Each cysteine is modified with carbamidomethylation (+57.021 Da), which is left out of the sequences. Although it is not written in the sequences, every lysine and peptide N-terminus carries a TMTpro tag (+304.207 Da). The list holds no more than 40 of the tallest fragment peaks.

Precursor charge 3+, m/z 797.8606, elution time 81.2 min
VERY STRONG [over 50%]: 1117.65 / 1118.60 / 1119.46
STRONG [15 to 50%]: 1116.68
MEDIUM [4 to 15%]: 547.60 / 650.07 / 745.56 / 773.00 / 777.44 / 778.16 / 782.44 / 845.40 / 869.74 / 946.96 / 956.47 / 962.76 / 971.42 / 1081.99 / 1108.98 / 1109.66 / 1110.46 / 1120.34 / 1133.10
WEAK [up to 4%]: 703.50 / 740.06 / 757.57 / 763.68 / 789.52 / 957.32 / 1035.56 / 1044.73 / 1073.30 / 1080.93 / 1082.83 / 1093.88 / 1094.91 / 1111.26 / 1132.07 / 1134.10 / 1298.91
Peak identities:
- y4^2, 547.60
- b5^2, 650.07
- b3, 703.50
- y5^2, 763.68
- b8^2, 971.42
- y4, 1093.88
- y4 isotope, 1094.91
- b5, 1298.91
Top hit: RLEYKPIKK
Match confidence: 0.90
Molecular formula: C87[13C]28H195N19[15N]8O25
Theoretical neutral mass: 2390.5520 Da
Mass error: +3.3 ppm
Share of listed intensity explained: 7%
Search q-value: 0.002
Observed mass: 2390.560 Da
Residues the ladder does not order: R1-E3, P6-K8

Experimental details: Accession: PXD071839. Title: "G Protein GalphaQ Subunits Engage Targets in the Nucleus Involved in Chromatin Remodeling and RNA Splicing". Sample: Homo sapiens. Proximity labeling screen to identify signaling partners of the G protein alpha subunit Galphaq in HEK293A cells using TurboID fused to wild-type or constitutively active (Q209L) Galphaq, with a plasma membrane-targeted TurboID-CaaX as a non-specific control, each in triplicate. Biotinylated proteins were captured by streptavidin and quantified by TMT10plex multiplexed LC-MS/MS. Sample details: strain: HEK293A; material: cells; extract: streptavidin pulldown of biotinylated proteins; multiplexed conditions: Galphaq(Q209L)-TurboID, Galphaq(wild type)-TurboID, TurboID-CaaX control. Proteins were cut into peptides with trypsin. Mass spectrometer Orbitrap Fusion, fragmentation CID. Low-resolution MS/MS; allow 0.5 m/z on fragment masses.